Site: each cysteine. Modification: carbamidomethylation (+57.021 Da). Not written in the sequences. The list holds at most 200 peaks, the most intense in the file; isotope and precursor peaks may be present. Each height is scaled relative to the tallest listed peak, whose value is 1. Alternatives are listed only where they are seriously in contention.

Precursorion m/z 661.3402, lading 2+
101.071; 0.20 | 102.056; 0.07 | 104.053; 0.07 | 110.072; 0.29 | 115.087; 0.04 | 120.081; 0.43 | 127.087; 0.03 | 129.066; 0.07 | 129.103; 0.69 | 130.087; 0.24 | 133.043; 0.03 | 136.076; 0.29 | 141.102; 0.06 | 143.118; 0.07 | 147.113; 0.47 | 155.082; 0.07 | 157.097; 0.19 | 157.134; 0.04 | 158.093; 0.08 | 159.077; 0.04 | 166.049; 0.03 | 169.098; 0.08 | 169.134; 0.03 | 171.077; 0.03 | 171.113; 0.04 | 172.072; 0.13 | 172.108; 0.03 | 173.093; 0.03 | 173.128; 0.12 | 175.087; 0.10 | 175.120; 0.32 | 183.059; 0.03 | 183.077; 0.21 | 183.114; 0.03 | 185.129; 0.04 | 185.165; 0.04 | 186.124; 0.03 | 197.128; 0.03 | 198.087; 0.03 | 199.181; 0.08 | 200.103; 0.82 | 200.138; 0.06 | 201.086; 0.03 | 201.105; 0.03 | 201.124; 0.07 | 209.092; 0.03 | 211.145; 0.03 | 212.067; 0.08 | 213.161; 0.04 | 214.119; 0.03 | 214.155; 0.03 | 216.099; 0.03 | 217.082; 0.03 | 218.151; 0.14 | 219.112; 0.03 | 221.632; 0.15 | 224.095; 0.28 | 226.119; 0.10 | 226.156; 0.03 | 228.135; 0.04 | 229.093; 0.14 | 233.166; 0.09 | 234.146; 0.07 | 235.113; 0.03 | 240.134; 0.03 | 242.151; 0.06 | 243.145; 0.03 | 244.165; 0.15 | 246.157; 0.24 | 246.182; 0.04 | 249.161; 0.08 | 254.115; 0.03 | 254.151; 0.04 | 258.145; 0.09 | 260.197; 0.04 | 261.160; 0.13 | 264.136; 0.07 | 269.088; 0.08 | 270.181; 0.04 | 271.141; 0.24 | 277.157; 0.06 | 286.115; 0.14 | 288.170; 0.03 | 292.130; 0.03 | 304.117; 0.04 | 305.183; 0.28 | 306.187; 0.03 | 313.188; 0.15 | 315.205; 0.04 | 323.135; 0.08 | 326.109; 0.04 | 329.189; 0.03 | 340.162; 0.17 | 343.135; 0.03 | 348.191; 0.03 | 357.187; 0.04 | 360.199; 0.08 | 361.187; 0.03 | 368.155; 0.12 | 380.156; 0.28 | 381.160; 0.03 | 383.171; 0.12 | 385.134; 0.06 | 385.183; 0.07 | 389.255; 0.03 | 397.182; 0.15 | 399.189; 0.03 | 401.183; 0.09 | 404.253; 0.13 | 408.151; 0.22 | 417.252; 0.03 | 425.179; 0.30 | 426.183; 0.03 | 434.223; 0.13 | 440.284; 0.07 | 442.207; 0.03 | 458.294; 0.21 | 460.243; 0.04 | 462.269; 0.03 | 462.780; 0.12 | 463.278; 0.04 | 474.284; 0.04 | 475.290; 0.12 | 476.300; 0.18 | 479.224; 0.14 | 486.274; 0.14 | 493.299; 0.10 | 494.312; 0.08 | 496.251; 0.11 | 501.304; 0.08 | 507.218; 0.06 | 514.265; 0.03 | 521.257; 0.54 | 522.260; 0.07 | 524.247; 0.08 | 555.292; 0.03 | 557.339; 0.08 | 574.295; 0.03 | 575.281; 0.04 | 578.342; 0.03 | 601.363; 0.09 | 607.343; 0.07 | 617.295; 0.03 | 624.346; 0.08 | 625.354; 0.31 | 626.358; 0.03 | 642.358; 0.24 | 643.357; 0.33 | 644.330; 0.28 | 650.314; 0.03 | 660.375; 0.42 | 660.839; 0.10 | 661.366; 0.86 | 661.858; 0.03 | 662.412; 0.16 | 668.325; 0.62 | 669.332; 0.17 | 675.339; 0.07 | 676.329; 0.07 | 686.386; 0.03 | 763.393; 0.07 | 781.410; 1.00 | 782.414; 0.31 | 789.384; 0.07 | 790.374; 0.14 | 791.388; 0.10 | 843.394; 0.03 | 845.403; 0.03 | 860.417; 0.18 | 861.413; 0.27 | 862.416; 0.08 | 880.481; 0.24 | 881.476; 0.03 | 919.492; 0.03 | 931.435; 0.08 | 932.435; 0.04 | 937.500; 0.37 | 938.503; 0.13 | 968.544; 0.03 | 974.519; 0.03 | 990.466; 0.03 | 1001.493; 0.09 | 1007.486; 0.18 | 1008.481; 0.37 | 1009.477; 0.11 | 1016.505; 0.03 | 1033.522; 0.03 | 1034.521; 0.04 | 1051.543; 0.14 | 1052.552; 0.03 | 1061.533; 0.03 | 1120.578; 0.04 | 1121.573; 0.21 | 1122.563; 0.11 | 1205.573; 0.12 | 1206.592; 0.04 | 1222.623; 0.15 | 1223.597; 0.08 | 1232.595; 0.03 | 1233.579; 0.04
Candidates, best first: {"VGNNGVLFSESAK": "99%"}
Formula: C57H92N16O20 | Precursor error: -1.2 ppm | Share of listed intensity explained: 34% | Backbone bonds with an ion: 11 of 12 | Protein match: Methylcrotonoyl-CoA carboxylase beta chain, mitochondrial (MCCC2, Q9HCC0) | Measured neutral mass: 1320.666 Da | Stretches of unproven order: V1-G2
Peak assignments:
ion	m/z
y1 +K	147.113
y2 +A	218.151
y3 +S	305.183
y4 +E	434.223
y5 +S	521.257
y6 +F	668.325
y7 +L	781.410
y8 +V	880.481
y9 +G	937.500
y10 +N	1051.543
b2 +VG	157.097
b3 +N	271.141
b4 +N	385.183
b5 +G	442.207
y1-NH3	130.087
y2-H2O	200.138
y2-NH3	201.124
y6-H2O	650.314
y7-H2O	763.393
y9-H2O	919.492
y10-NH3	1034.521
y11-H2O++	574.295
y12-NH3	1205.573
b3-NH3	254.115
b4-NH3	368.155
b5-NH3	425.179
b6-NH3	524.247
a2	129.103
a3	243.145
a4	357.187
internal GVL	270.181
internal GNN	286.115
internal SES	304.117
internal GNNG	343.135
internal LFS	348.191
internal GVLF	417.252
imm E	102.056
imm F	120.081
y3 M+1	306.187
b5-NH3 M+1	426.183
y5 M+1	522.260
y6 M+1	669.332
y7 M+1	782.414
y9 M+1	938.503
y10 M+1	1052.552

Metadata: The sample was obtained from Homo sapiens. Experimental condition: material: liver tissue; method: LC-MS/MS, Q Exactive HF. Fragmentation used: HCD.